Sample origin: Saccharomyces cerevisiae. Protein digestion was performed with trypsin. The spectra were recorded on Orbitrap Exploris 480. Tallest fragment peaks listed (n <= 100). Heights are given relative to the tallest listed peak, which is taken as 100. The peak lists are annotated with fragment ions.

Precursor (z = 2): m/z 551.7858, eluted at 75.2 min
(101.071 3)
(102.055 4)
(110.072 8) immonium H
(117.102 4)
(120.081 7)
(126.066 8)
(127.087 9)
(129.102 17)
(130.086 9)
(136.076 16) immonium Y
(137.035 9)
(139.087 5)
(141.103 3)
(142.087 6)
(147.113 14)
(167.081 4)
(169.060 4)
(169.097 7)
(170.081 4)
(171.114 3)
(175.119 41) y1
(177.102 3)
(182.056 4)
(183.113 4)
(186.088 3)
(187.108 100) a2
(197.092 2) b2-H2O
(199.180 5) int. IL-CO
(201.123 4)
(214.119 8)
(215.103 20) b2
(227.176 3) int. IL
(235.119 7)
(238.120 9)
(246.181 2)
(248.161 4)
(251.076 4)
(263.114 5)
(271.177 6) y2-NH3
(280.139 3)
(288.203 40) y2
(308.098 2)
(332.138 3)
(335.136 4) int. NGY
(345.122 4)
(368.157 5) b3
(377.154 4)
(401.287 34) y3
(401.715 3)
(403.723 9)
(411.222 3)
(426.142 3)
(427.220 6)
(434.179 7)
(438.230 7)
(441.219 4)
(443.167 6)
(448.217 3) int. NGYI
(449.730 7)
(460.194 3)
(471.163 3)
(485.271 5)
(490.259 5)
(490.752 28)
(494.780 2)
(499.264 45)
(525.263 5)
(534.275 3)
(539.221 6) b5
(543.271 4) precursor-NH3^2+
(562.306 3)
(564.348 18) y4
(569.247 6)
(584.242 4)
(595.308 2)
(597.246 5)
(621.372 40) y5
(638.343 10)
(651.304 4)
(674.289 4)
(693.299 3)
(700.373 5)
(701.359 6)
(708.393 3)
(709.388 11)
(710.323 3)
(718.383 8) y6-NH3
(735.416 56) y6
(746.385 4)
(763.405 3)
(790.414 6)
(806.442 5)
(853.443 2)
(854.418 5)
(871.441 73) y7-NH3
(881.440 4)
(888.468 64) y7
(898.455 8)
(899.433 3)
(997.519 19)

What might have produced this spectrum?
DVH[+15.9949]NGYILR (0.90)

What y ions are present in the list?
y1, y2, y3, y4, y5, y6 and y7.

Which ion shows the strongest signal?
That's a2 at m/z 187.108, in other words the first 2 residues (DV), charge 1+, minus CO.